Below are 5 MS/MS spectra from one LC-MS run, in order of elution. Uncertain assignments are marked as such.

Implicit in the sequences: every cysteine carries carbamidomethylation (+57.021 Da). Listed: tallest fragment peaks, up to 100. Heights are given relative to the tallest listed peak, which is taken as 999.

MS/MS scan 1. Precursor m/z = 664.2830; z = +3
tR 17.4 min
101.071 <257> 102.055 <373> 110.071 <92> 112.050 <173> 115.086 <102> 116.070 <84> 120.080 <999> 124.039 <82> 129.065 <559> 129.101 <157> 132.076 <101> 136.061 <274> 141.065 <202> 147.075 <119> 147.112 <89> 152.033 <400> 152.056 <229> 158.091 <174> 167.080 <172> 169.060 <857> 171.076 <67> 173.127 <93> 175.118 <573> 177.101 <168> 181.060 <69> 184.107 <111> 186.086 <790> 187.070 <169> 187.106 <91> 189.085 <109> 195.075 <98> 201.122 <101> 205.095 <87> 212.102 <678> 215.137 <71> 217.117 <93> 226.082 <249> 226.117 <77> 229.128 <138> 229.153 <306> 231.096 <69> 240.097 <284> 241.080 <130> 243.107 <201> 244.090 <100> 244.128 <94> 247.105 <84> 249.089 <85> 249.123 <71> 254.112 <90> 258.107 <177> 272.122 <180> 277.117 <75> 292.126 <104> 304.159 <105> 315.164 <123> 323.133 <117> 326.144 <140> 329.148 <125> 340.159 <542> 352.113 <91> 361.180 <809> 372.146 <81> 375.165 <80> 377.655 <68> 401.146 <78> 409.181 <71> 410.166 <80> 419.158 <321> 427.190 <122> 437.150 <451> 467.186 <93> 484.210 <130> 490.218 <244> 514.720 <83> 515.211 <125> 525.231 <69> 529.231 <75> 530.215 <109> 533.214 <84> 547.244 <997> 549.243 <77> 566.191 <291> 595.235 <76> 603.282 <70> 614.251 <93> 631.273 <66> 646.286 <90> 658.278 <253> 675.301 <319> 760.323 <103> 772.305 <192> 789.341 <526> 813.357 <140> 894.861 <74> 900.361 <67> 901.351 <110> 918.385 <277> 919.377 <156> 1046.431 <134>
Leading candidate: TTTNNNNSYM[+15.9949]TGDLESGR
Certainty: about even
Peaks accounted for:
- 102.055: immonium E
- 158.091: y1-NH3
- 175.118: y1
- 409.181: y8-NH3++
- 515.211: b5-NH3
- 646.286: b6
- 658.278: precursor-H2O+++
- 760.323: b7
- 894.861: y16++

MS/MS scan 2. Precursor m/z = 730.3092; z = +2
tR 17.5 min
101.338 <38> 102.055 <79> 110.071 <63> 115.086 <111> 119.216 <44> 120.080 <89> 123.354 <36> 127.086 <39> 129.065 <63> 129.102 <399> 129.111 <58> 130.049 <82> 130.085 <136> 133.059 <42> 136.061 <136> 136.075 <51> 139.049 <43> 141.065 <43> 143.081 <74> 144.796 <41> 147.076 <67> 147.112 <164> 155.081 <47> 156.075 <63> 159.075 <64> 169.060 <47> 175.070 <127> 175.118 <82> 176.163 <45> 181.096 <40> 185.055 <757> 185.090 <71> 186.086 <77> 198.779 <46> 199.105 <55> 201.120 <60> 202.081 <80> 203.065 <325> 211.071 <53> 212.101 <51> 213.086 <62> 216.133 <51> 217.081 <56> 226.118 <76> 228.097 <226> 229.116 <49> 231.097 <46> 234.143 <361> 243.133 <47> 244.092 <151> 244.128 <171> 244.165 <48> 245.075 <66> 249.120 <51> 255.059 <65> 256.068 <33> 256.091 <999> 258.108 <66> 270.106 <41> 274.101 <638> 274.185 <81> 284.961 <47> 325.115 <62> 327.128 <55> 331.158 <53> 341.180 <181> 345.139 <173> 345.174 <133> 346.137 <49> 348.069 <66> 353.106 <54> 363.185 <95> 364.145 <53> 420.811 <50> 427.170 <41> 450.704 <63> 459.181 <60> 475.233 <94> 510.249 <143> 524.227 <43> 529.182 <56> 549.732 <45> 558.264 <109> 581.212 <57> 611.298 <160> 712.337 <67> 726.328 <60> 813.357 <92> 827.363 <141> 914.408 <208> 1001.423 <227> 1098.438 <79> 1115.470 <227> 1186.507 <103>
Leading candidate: unidentified

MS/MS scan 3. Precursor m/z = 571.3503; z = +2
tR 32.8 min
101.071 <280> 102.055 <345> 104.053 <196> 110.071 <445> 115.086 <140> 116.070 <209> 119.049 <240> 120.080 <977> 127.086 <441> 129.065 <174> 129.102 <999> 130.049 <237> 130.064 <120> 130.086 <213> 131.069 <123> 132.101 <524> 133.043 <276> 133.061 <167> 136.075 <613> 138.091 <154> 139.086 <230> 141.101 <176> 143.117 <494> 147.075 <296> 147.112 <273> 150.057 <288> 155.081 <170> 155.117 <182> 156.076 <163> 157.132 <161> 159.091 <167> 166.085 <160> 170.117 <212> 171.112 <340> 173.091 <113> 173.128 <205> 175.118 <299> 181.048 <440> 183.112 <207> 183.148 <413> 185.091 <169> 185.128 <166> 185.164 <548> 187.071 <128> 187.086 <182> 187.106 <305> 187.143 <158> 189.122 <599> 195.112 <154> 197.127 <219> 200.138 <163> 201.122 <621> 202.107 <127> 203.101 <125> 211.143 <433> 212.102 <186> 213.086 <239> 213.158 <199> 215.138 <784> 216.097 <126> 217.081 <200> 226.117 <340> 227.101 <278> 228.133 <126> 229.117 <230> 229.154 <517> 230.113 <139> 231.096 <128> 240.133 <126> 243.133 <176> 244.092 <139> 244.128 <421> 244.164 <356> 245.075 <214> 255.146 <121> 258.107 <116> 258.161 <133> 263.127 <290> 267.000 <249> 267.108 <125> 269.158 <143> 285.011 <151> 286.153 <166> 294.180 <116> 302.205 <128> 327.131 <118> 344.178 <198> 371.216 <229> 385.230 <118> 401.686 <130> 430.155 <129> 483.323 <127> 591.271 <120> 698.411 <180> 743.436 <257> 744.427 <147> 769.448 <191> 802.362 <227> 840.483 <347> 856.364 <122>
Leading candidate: KLVAASQAALGL
Certainty: highly likely
Peaks accounted for:
- 101.071: immonium Q
- 132.101: y1
- 171.112: y2-H2O
- 189.122: y2
- 302.205: y3
- 385.230: b8++
- 483.323: b5
- 698.411: b7
- 769.448: b8
- 840.483: b9

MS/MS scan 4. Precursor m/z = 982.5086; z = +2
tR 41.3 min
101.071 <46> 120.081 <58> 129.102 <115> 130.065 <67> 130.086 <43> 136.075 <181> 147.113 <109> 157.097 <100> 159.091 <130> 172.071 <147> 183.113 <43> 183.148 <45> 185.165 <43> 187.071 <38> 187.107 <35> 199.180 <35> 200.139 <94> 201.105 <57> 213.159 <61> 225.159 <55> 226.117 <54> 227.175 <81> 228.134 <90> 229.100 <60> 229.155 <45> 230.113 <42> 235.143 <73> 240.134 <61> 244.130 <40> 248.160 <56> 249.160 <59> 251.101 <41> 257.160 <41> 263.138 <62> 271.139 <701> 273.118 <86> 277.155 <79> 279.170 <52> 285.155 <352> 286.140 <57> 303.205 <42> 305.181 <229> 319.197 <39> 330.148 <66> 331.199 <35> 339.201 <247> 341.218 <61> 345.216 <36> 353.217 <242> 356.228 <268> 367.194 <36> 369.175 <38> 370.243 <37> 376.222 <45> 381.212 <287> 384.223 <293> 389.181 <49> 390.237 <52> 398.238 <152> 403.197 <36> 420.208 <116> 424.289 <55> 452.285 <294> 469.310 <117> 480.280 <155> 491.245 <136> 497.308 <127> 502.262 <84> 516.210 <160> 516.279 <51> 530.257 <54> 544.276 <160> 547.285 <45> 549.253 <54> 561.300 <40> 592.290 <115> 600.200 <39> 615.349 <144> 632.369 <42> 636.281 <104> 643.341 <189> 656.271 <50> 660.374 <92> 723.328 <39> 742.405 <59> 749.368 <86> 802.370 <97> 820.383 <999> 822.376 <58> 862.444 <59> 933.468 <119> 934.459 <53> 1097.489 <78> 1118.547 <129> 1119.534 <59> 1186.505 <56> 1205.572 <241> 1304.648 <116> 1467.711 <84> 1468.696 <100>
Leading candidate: no reliable match

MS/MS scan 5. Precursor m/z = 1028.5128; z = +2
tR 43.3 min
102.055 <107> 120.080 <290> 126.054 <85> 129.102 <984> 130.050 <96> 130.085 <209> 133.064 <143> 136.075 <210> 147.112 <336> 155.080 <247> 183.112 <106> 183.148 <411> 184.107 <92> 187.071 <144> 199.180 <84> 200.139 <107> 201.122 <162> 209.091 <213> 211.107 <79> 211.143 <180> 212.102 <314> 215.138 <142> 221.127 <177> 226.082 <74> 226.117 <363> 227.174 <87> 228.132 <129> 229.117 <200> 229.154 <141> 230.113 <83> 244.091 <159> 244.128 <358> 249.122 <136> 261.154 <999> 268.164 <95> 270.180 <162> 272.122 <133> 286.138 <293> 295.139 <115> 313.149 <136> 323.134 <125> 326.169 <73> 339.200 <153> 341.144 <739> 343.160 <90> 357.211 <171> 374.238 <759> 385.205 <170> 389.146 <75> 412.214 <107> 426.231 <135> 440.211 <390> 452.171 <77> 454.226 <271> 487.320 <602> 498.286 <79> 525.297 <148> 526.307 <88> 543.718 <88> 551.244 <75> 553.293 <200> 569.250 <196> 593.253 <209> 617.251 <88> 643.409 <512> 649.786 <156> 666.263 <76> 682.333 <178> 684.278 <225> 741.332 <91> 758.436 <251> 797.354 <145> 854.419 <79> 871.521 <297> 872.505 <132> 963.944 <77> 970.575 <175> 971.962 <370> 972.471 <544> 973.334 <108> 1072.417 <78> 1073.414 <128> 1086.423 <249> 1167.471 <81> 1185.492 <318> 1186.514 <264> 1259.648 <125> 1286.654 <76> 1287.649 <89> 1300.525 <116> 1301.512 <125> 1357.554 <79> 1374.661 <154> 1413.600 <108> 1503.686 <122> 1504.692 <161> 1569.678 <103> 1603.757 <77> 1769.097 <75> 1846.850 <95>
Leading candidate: IPGGEVEDCEVLDGVILNK
Certainty: almost certain
Peaks accounted for:
- 102.055: immonium E
- 129.102: y1-H2O
- 130.085: y1-NH3
- 147.112: y1
- 183.148: a2
- 211.143: b2
- 212.102: internal PGG
- 226.082: internal GGE-H2O
- 244.091: internal GGE
- 244.128: y2-NH3
- 261.154: y2
- 268.164: b3
- 270.180: internal GVI
- 272.122: internal DGV
- 286.138: internal GEV
- 341.144: internal PGGE
- 343.160: internal GGEV
- 357.211: y3-NH3
- 374.238: y3
- 385.205: internal VLDG
- 389.146: internal CEV
- 426.231: a5
- 440.211: internal PGGEV
- 454.226: b5
- 487.320: y4
- 525.297: a6
- 553.293: b6
- 569.250: internal PGGEVE
- 643.409: y6
- 682.333: b7
- 758.436: y7
- 797.354: b8
- 871.521: y8
- 970.575: y9
- 971.962: y18++
- 972.471: y18++ M+1
- 1086.423: b10
- 1167.471: b11-H2O
- 1185.492: b11
- 1259.648: y11
- 1374.661: y12
- 1413.600: b13
- 1569.678: b15

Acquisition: Species sampled: Saccharomycopsis capsularis. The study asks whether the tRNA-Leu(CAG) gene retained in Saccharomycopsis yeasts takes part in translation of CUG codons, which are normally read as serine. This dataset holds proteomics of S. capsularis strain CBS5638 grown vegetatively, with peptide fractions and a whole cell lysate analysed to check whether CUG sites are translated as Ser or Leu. The protease here was trypsin. Fragmentation was carried out by HCD, with Q Exactive as the instrument.